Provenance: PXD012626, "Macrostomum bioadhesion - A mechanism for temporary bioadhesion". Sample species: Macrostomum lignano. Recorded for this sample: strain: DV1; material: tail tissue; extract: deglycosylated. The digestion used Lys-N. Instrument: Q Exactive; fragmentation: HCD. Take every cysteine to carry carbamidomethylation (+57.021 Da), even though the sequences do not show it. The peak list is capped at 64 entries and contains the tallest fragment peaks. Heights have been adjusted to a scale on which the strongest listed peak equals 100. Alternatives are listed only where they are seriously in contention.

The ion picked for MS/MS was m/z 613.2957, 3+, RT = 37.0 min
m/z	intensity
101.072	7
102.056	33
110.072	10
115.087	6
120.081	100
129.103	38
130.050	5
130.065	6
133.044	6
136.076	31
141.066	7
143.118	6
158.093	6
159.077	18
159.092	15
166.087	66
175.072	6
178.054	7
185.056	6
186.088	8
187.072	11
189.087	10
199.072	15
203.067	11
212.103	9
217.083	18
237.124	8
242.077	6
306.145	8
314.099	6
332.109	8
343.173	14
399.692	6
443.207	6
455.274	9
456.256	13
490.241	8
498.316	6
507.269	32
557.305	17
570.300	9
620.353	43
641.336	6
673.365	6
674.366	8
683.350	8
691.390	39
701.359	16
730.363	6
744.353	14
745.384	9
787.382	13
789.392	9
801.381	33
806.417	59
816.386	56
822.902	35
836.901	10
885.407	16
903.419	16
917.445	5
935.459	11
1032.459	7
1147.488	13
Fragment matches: 166.087 y1 +F, 237.124 y2 +A, 507.269 y4 +RN, 620.353 y5 +L, 691.390 y6 +A, 806.417 y7 +D, 935.459 y8 +E, 187.072 b2 +GE, 343.173 b3 +R, 456.256 b4 +L, 557.305 b5 +T, 701.359 b7 +GS, 816.386 b8 +D, 903.419 b9 +S, 1032.459 b10 +E, 1147.488 b11 +D, 744.353 b14^2 +ALR, 801.381 b15^2 +N, 836.901 b16^2 +A, 490.241 y4-17, 674.366 y6-17, 789.392 y7-17, 917.445 y8-18, 683.350 b7-18, 399.692 b8-18^2, 885.407 b9-18, 443.207 b9-18^2, 159.077 a2, 673.365 a7, 158.093 internal-NA-28, 175.072 internal-SD-28, 185.056 internal-SD-18, 186.088 internal-NA, 189.087 internal-SE-28, 199.072 internal-SE-18, 203.067 internal-SD, 217.083 internal-SE, 314.099 internal-DSE-18, 332.109 internal-DSE, 455.274 internal-ALRN, 102.056 immonium E, 120.081 immonium F
Assignment: GERLTGSDSEDALRNAF (0.99)
Modifications: none | Error: +2.7 ppm | Backbone bonds with an ion: 14 of 16 | Neutral mass: 1836.865 Da | Residues the ladder does not order: G1-E2, G6-S7